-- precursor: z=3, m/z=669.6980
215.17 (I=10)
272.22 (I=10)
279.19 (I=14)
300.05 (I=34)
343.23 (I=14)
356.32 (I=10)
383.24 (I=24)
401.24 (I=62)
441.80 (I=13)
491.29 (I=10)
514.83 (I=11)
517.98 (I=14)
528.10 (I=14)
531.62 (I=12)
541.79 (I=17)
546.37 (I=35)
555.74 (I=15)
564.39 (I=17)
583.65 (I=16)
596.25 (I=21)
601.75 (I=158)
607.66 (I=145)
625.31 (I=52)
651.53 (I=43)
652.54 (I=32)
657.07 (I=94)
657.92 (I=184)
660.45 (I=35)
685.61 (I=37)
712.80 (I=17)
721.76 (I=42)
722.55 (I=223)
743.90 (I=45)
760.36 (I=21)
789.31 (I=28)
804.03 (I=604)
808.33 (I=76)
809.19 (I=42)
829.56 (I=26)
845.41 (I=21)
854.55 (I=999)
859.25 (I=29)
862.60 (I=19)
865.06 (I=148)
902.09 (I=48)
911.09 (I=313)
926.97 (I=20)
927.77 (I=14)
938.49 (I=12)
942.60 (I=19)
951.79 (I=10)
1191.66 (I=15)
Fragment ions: {"y6": 685.61, "y10 2+": 601.75, "y12 2+": 722.55, "y13 2+": 804.03, "y14 2+": 854.55, "y15 2+": 911.09, "y15 3+": 607.66, "b3": 300.05, "b4": 401.24, "b15 2+": 859.25, "y11-H2O 2+": 657.07, "y14-H2O 2+": 845.41, "y15-H2O 2+": 902.09, "b4-H2O": 383.24, "b5-H2O": 546.37, "b10-H2O 2+": 596.25}
Peptide call: DALTYIENC(+57.02)ELPVVVK(+8.01)K(+8.01) (prob. 0.99)
Mods: carbamidomethylation on C9, a heavy SILAC label on K16 and a heavy SILAC label on K17; Chemical formula: C77[13C]12H147N17[15N]4O28S; Precursor error: -0.4 ppm; Cleavages seen: 7 of 16; Protein: Phosphoribosylamine--glycine ligase (purD, P65895); Location: 129-145

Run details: Sample origin: Staphylococcus aureus subsp. aureus str. Newman. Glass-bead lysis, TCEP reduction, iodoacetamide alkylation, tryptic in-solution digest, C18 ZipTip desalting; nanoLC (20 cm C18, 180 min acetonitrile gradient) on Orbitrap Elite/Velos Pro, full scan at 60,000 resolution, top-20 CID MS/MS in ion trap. The sample: strain: Newman; material: cells; medium: chemically defined medium without methionine; treatment: methionine addition after methionine deprivation; dose: 10 mM methionine. The proteins underwent trypsin digestion. Fragment masses are of low resolution, good to about 0.5 m/z.